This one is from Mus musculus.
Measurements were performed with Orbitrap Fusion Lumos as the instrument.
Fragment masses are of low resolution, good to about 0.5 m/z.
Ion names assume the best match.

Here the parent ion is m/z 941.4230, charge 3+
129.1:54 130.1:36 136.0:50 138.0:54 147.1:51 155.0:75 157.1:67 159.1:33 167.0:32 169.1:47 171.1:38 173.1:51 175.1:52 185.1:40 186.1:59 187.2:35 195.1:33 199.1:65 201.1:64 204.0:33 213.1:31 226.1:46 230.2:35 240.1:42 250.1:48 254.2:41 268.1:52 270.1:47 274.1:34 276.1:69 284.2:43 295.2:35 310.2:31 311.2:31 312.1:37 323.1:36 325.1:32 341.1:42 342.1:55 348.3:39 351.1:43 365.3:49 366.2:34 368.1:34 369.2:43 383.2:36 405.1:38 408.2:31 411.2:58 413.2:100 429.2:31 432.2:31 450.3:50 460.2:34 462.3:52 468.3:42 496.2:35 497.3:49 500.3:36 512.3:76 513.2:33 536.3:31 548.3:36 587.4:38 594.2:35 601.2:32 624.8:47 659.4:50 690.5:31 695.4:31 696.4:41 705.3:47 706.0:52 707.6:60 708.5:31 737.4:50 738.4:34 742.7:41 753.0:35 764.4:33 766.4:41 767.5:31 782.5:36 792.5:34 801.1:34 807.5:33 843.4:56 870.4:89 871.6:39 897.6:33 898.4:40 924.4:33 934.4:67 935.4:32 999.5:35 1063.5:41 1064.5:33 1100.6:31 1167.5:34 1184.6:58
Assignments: -
Best candidate: no peptide assigned
Observed mass: 2821.247 Da